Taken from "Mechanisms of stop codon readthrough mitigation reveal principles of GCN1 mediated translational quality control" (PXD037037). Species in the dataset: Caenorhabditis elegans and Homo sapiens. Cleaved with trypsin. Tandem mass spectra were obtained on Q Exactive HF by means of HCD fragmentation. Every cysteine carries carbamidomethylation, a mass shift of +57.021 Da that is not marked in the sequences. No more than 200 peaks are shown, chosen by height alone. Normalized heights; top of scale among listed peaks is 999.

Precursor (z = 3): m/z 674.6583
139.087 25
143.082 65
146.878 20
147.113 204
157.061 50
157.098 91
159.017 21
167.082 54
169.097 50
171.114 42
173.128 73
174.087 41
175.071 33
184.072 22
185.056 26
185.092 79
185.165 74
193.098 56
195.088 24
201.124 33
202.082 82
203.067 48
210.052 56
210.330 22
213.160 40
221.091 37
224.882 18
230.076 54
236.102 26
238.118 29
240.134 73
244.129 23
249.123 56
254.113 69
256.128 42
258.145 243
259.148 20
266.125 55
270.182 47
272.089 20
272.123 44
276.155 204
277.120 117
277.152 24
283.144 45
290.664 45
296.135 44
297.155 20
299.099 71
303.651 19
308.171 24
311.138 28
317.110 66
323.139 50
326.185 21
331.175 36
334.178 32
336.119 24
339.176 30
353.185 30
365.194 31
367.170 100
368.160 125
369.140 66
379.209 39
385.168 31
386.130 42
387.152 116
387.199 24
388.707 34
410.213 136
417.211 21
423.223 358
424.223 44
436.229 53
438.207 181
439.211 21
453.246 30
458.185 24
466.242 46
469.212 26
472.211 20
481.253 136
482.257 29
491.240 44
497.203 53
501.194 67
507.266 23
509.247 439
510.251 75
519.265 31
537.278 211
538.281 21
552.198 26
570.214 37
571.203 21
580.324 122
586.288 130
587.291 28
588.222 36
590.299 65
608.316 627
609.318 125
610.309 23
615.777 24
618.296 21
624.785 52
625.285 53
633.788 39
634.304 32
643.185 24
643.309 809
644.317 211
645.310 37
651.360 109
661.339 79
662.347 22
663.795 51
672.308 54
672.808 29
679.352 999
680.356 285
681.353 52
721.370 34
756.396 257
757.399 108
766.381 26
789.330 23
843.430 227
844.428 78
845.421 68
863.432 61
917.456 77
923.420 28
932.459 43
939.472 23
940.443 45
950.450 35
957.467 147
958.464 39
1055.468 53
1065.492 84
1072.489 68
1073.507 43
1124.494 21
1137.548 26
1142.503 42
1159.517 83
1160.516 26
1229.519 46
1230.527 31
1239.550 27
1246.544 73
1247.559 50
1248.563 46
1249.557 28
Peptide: AATGHAVAPSSDNSIGYFEK
Confidence: 99%
PTMs: none
Elemental formula: C88H132N24O31
Intensity explained: 82%
Bonds covered: 17 of 19
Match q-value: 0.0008
Protein match: ATP synthase F(0) complex subunit B1, mitochondrial (asb-1, Q20053)
Protein positions: 22-41
Order not shown by the fragments: G4-H5
What each peak is:
ion	m/z
b8+	679.352
y5+	643.309
b7+	608.316
b6+	509.247
y3+	423.223
b8+ M+1	680.356
y6+	756.396
y2-H2O+	258.145
y7+	843.430
y5+ M+1	644.317
y1+	147.113
y2+	276.155
b5+	438.207
y8+	957.467
a5+	410.213
a6+	481.253
y4+	586.288
b7+ M+1	609.318
internal GYF	368.160
a7+	580.324
internal FE	277.120
internal PSSD	387.152
a8+	651.360
y6+ M+1	757.399
internal ATGH	367.170
internal PS-CO	157.098
b12+	1065.492
y10+	1159.517
internal NS	202.082
b8-H2O+	661.339
internal PS	185.092
y7+ M+1	844.428
b6+ M+1	510.251
y11+	1246.544
internal SI-CO	173.128
internal SDN-H2O	299.099
internal PSS-H2O	254.113
y9+	1072.489
b10-H2O+	845.421
internal PSSDN	501.194
internal SDN	317.110
b2+	143.082
b7-H2O+	590.299
b10+	863.432
internal GY-CO	193.098
internal FE-CO	249.123
internal GHA	266.125
internal PS-H2O	167.082
y12++	672.308
internal DN	230.076
y9-NH3+	1055.468
internal GYFE	497.203
b14-NH3++	625.285
b14-H2O++	624.785
y12-NH3++	663.795
internal AP	169.097
internal SS-H2O	157.061
internal SD	203.067
y11-NH3+	1229.519
y18++	940.443
b4-H2O+	283.144
internal TGH	296.135
y3+ M+1	424.223
internal PSS	272.123
b6-H2O+	491.240
b11-H2O+	932.459
y10-NH3+	1142.503
internal APS	256.128
internal AV	171.114
internal NS-CO	174.087
b14++	633.788
internal HAVA	379.209
y8+ M+1	958.464
internal GY	221.091
internal PSSDNS	588.222
b8-H2O++	331.175
b9++	388.707
internal SI	201.124
internal SS	175.071
internal IGY	334.178
internal GHAV	365.194
y11-NH3+ M+1	1230.527
a6+ M+1	482.257
internal APS-H2O	238.118
y12++ M+1	672.808
y4+ M+1	587.291
internal YF	311.138
internal SD-H2O	185.056
y10+ M+1	1160.516
internal GH	195.088
internal HAV	308.171
b3+	244.129
internal NS-H2O	184.072
b8-H2O+ M+1	662.347
b5+ M+1	439.211
y2-H2O+ M+1	259.148